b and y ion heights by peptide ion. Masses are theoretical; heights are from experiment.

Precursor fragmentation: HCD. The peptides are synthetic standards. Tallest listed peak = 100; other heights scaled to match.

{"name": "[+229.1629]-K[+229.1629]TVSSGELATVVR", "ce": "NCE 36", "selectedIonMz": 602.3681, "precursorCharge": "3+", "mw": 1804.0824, "MZ": [175.119, 274.187, 294.218, 344.742, 373.256, 394.276, 437.792, 474.303, 481.308, 509.818, 545.341, 574.340, 630.882, 658.425, 666.400, 716.924, 766.458, 787.467, 815.993, 844.489, 931.521, 1018.553, 1117.621, 1147.672, 1218.669], "y": [65, 3, 11, 33, 2, 46, 29, 11, 13, 13, 17, 100, 74, 24, 89, 66, 7, 3, 13, 19, 20, 50, 10, 7, 18], "ion": ["y1", "y2", "b1++", "b2++", "y3", "b3++", "b4++", "y4", "b5++", "b6++", "y5", "b7++", "b8++", "y6", "b9++", "b10++", "b11++", "y7", "b12++", "y8", "y9", "y10", "y11", "b7", "y12"]}

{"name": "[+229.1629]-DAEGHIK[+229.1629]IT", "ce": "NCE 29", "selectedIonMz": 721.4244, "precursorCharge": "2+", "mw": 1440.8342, "MZ": [120.066, 345.197, 416.234, 545.277, 549.329, 590.407, 602.298, 605.353, 661.895, 703.492, 739.357, 840.550, 852.441, 897.572, 1026.615, 1097.652], "y": [1, 30, 9, 19, 5, 22, 8, 100, 92, 12, 21, 4, 13, 11, 4, 7], "ion": ["y1", "b1", "b2", "b3", "y8++", "y3", "b4", "b7++", "b8++", "y4", "b5", "y5", "b6", "y6", "y7", "y8"]}

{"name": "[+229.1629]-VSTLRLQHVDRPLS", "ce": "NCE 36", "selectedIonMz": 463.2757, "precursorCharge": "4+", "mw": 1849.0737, "MZ": [106.050, 110.071, 316.187, 329.239, 343.695, 388.907, 393.755, 412.225, 416.271, 421.929, 450.297, 460.272, 472.288, 507.955, 512.305, 514.327, 517.318, 532.796, 544.656, 582.351, 582.856, 587.315, 610.847, 630.402, 667.389, 686.383, 689.904, 717.912, 761.428, 823.442, 1027.646], "y": [7, 57, 6, 6, 2, 6, 16, 6, 6, 2, 8, 5, 15, 2, 4, 100, 9, 1, 3, 5, 51, 60, 1, 2, 2, 33, 4, 2, 6, 2, 2], "ion": ["y1", "imm(H)", "y3", "b1", "y6++", "b8+++", "b5++", "y7++", "b2", "b9+++", "b6++", "b10+++", "y4", "y13+++", "b11+++", "b7++", "b3", "y9++", "b12+++", "b13+++", "b8++", "y5", "y10++", "b4", "y11++", "y6", "b10++", "y12++", "y13++", "y7", "b7"]}

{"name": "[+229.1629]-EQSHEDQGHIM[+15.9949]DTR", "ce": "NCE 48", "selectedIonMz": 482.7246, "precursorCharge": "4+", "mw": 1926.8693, "MZ": [175.119, 276.167, 356.185, 359.213, 391.194, 420.706, 478.220, 487.271, 538.229, 542.249, 570.760, 574.303, 651.313, 711.362, 840.405, 955.432], "y": [18, 100, 10, 28, 5, 8, 19, 27, 2, 3, 4, 23, 1, 3, 1, 2], "ion": ["y1", "y2", "b4++", "b1", "y3", "b5++", "b6++", "b2", "y4", "b7++", "b8++", "b3", "y5", "b4", "b5", "b6"]}

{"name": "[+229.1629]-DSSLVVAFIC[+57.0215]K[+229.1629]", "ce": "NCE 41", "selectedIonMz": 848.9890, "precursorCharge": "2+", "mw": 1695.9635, "MZ": [345.197, 376.276, 432.229, 519.261, 536.306, 632.345, 649.390, 731.414, 796.459, 830.482, 867.496, 901.519, 966.564, 1048.588, 1065.633, 1161.672, 1178.717, 1265.749, 1352.781], "y": [37, 36, 24, 71, 55, 100, 25, 100, 28, 57, 33, 46, 23, 19, 10, 4, 4, 2, 3], "ion": ["b1", "y1", "b2", "b3", "y2", "b4", "y3", "b5", "y4", "b6", "y5", "b7", "y6", "b8", "y7", "b9", "y8", "y9", "y10"]}

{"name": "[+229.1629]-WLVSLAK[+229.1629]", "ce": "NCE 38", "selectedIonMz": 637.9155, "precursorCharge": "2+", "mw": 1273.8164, "MZ": [376.276, 416.250, 447.313, 529.334, 560.397, 628.402, 647.429, 715.434, 746.497, 828.518, 859.581, 899.555], "y": [52, 100, 54, 85, 28, 57, 92, 29, 60, 16, 52, 15], "ion": ["y1", "b1", "y2", "b2", "y3", "b3", "y4", "b4", "y5", "b5", "y6", "b6"]}

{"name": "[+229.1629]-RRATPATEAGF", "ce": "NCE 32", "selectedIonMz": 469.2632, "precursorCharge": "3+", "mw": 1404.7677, "MZ": [166.086, 223.108, 294.145, 441.777, 492.301, 556.822, 592.341, 620.852], "y": [58, 31, 2, 5, 10, 100, 30, 50], "ion": ["y1", "y2", "y3", "b6++", "b7++", "b8++", "b9++", "b10++"]}

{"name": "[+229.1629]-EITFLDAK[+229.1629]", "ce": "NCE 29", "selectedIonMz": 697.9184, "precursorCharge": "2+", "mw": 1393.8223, "MZ": [359.213, 376.276, 447.313, 472.297, 562.340, 573.345, 675.424, 720.413, 822.492, 833.497, 923.540, 948.524, 1019.561, 1036.624], "y": [30, 11, 100, 26, 17, 16, 18, 14, 12, 12, 23, 60, 6, 17], "ion": ["b1", "y1", "y2", "b2", "y3", "b3", "y4", "b4", "y5", "b5", "y6", "b6", "b7", "y7"]}

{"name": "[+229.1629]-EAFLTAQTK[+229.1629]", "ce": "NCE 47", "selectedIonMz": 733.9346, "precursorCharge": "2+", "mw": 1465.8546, "MZ": [359.213, 376.276, 430.250, 477.323, 577.318, 605.382, 676.419, 690.402, 777.467, 791.450, 862.487, 890.551, 990.546], "y": [100, 26, 81, 16, 46, 6, 6, 17, 4, 9, 3, 2, 1], "ion": ["b1", "y1", "b2", "y2", "b3", "y3", "y4", "b4", "y5", "b5", "b6", "y6", "b7"]}